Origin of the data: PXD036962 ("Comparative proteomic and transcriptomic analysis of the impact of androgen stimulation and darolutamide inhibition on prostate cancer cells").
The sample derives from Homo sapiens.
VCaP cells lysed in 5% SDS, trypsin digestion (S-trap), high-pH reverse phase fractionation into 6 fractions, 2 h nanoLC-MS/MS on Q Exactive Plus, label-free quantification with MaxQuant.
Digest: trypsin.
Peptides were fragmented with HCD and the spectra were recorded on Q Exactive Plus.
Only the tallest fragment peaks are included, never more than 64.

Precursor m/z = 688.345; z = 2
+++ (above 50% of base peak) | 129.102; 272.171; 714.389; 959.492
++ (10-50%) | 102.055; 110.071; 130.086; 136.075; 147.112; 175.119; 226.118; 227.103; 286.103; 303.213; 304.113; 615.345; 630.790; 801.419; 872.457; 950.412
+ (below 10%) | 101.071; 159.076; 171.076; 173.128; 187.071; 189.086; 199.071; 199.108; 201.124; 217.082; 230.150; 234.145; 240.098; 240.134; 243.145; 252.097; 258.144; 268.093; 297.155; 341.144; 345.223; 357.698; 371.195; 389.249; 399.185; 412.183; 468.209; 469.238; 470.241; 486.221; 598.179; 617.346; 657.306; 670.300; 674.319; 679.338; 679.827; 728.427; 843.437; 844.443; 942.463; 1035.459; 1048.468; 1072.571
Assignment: ESSLSASPAQDKR (0.99)
Modified residues: none | Monoisotopic mass: 1374.6739 Da | Bond coverage: 8 of 12 | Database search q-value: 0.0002 | Protein: Enhancer of filamentation 1 (NEDD9, Q14511) | Position in protein: 389-401 | Measured neutral mass: 1374.675 Da | Residues the ladder does not order: E1-S2, P8-D11
Annotated peaks: 175.119 is y1+ | 303.213 is y2+ | 714.389 is y6+ | 357.698 is y6++ | 801.419 is y7+ | 872.457 is y8+ | 959.492 is y9+ | 1072.571 is y10+ | 217.082 is b2+ | 304.113 is b3+ | 942.463 is y9-NH3+ | 199.071 is b2-H2O+ | 286.103 is b3-H2O+ | 399.185 is b4-H2O+ | 486.221 is b5-H2O+ | 102.055 is a1+ | 189.086 is a2+ | 679.338 is parent-H2O++ | 679.827 is parent-NH3++ | 159.076 is internal-SA | 173.128 is internal-SL-CO | 201.124 is internal-SL | 297.155 is internal-PAQ | 412.183 is internal-PAQD | 101.071 is Q immonium